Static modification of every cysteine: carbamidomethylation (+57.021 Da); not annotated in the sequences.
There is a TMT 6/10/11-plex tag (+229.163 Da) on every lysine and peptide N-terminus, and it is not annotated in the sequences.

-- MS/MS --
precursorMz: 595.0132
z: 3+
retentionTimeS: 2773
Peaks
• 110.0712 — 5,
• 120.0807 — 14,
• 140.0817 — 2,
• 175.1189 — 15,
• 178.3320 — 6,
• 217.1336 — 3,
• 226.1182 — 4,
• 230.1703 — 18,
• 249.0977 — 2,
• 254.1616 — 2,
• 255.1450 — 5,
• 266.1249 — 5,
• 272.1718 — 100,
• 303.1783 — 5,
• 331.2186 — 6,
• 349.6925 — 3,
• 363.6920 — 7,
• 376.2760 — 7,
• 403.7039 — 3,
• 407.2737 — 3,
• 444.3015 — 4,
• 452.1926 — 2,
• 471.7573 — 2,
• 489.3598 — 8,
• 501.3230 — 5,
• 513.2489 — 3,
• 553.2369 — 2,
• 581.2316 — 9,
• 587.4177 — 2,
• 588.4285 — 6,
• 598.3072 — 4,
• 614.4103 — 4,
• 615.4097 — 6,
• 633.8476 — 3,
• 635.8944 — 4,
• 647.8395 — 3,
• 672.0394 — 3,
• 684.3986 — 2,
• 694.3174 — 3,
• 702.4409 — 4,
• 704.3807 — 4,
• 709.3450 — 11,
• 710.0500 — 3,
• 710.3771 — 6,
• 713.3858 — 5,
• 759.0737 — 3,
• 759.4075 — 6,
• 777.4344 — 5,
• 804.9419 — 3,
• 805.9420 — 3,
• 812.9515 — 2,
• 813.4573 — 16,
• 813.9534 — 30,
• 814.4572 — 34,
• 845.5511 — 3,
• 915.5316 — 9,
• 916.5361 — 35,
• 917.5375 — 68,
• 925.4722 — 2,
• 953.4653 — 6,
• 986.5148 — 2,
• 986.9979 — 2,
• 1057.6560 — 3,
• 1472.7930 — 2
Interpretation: ADD(-h2o)GRPFPQVIK
How sure: leaning, 70%
Also possible: AD(-h2o)DGRPFPQVIK (doubtful, 20%)
Protein: Fructose-bisphosphate aldolase A (ALDOA, P04075)
Species: Homo sapiens
Fragment annotation, assuming the first:
m/z 120.0807: immonium F
m/z 230.1703: tag ion
m/z 363.6920: b5++
m/z 376.2760: y1
m/z 403.7039: b6-NH3++
m/z 407.2737: y5++
m/z 489.3598: y2
m/z 513.2489: b3
m/z 588.4285: y3
m/z 598.3072: b9++
m/z 635.8944: y9++
m/z 647.8395: b10++
m/z 684.3986: y10++
m/z 704.3807: b11++
m/z 709.3450: b5-NH3
m/z 953.4653: b7-NH3
m/z 1057.6560: y7

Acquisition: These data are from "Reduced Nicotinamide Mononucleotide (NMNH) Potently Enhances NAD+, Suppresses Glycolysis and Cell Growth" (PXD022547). Sample organism: Homo sapiens. The study tests whether reduced nicotinamide mononucleotide (NMNH) raises NAD+ and NADH more strongly than NMN and how it affects glycolysis, the TCA cycle and cell growth. Proteomics of human cultured cells treated with NMNH or control used TMT sixplex labelling, so each run holds a mix of conditions, apparently split into HPLC fractions. The sample: material: cultured cells. Proteolytic enzyme: trypsin. The measurements used Orbitrap Fusion Lumos as the mass spectrometer and HCD for fragmentation.